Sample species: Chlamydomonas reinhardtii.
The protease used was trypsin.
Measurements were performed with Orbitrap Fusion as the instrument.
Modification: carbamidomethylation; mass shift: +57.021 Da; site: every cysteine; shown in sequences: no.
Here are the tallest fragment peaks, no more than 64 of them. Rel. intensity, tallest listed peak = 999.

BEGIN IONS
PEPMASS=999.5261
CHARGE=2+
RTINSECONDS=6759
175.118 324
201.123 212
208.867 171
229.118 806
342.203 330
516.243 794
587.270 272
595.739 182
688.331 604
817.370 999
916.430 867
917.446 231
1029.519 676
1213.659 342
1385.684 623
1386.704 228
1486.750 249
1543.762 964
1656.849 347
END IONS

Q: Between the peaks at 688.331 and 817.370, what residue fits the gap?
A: With a residue mass of 129.043, glutamate (E) matches the gap of 129.039.

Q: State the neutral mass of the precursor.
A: Evaluating 2 × (m/z − 1.00728) gives 1997.038 Da.

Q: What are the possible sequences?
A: EVLLGTGDALLVETAPEDR
P(correct): 99%

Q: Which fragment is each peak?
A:
* 175.118 = y1
* 201.123 = a2
* 229.118 = b2
* 342.203 = b3
* 516.243 = y4
* 587.270 = y5
* 688.331 = y6
* 817.370 = y7
* 916.430 = y8
* 1029.519 = y9
* 1213.659 = y11
* 1385.684 = y13
* 1486.750 = y14
* 1543.762 = y15
* 1656.849 = y16

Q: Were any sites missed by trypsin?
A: Zero missed sites.